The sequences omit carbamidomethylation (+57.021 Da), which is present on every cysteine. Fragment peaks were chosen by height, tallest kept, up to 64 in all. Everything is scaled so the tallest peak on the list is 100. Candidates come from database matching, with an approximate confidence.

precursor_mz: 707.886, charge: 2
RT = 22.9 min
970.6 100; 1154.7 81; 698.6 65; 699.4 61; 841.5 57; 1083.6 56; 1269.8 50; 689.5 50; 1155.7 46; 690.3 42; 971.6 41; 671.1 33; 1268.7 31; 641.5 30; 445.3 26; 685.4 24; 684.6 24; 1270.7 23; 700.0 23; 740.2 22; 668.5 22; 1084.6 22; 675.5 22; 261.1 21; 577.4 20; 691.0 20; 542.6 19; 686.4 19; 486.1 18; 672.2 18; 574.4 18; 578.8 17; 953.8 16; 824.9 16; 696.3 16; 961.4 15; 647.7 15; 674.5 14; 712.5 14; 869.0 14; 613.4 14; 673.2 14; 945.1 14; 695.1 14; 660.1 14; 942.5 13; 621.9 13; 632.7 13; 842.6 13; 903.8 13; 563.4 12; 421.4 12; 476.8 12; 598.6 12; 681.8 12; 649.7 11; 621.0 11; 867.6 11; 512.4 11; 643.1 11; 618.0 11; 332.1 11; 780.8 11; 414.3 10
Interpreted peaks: 261.1 -> y2 | 332.1 -> y3 | 445.3 -> y4 | 574.4 -> y5 | 512.4 -> b5 | 613.4 -> b6 | 712.5 -> b7 | 841.5 -> b8 | 421.4 -> b8++ | 970.6 -> b9 | 1083.6 -> b10 | 1154.7 -> b11 | 1268.7 -> b12 | 685.4 -> y6-H2O | 698.6 -> precursor-H2O++ | 842.6 -> b8 iso1 | 971.6 -> b9 iso1 | 1084.6 -> b10 iso1 | 1155.7 -> b11 iso1
Ranking:
#1 RAGINTVQ(+0.98)ELANK, near certain, 98%
Theoretical neutral mass: 1413.7576 Da
Backbone bonds with an ion: 8 of 12
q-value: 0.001
Protein: DNA-directed RNA polymerase subunit alpha (rpoA, P20429)
Observed mass: 1413.757 Da

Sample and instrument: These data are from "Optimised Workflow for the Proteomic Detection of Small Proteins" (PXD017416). Sample species: Bacillus subtilis subsp. subtilis str. 168. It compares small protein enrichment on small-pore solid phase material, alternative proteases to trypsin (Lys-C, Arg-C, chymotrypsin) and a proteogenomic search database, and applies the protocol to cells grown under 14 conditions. Sample details: strain: 168 trp+; material: cells (intracellular proteins); extract: Lys-C digest; method: LTQ Orbitrap Elite, CID. Digestion enzyme: trypsin. Fragmentation: CID. Fragments were measured at unit resolution, so match them within 0.5 m/z.